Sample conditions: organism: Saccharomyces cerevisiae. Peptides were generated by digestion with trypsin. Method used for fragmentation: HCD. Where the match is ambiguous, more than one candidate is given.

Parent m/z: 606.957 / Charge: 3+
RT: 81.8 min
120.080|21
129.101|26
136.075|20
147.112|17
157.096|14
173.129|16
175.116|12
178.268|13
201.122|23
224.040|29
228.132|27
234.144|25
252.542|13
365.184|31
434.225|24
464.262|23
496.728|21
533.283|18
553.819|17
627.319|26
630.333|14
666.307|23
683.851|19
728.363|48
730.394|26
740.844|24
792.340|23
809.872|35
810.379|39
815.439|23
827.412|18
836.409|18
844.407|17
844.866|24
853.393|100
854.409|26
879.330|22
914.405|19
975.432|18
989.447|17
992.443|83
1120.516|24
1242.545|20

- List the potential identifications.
  LSEERDFDVTYVMSK
Estimated confidence: confident, 99%
Competing matches: none found

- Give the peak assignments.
  Imm-F (120.08), y1-H2O+ (129.10), Imm-Y (136.08), y1+ (147.11), a2+ (173.13), b2+ (201.12), y2+ (234.14), y3+ (365.18), y5+ (627.32), y6+ (728.36), y13++ (809.87), y13++ isotope (810.38), y14-NH3++ (844.87), y14++ (853.39), b8+ (992.44)

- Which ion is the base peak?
  m/z 853.393 represents y14++, namely the last 14 residues (SEERDFDVTYVMSK), charge 2+.

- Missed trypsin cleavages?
  1, C-terminal to R5.

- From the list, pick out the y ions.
  y1, y2, y3, y5, y6, y13 and y14.

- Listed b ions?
  b2 and b8.